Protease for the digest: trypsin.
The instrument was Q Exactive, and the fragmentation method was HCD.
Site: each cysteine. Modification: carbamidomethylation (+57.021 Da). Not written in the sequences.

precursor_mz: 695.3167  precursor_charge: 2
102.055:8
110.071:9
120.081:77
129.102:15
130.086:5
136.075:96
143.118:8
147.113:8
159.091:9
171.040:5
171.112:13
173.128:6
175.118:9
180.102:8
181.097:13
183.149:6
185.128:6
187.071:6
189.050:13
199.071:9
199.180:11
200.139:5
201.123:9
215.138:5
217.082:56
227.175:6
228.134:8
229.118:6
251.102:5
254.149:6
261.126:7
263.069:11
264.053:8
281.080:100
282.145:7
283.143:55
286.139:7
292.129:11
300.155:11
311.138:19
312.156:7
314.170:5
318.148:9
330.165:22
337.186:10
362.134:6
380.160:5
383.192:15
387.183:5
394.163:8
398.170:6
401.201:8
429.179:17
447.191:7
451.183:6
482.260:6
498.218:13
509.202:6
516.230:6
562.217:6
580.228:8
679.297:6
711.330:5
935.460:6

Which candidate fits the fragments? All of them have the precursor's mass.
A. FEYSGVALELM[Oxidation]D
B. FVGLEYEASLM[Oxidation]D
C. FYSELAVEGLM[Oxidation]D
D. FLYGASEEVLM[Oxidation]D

C fits best. b and y ions matched to peaks: 2 for A, 2 for B, 8 for C and 2 for D.

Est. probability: 99%
Explained peaks:
* 281.08 = y2
* 394.16 = y3
* 451.18 = y4
* 580.23 = y5
* 679.30 = y6
* 311.14 = b2
* 398.17 = b3
* 711.33 = b6
* 217.08 = y2-CH4SO
* 263.07 = y2-H2O
* 330.17 = y3-CH4SO
* 387.18 = y4-CH4SO
* 516.23 = y5-CH4SO
* 562.22 = y5-H2O
* 380.16 = b3-H2O
* 509.20 = b4-H2O
* 283.14 = a2
* 143.12 = AV-CO internal
* 171.11 = AV internal
* 185.13 = LA internal
* 187.07 = EG internal
* 201.12 = VE-CO internal
* 229.12 = VE internal
* 251.10 = YS internal
* 261.13 = LM[Oxidation] internal
* 282.15 = AVE-H2O internal
* 286.14 = VEG internal
* 300.16 = AVE internal
* 314.17 = ELA internal
* 318.15 = GLM[Oxidation] internal
* 401.20 = SELA internal
* 447.19 = EGLM[Oxidation] internal
* 102.06 = immonium E
* 120.08 = immonium F
* 136.08 = immonium Y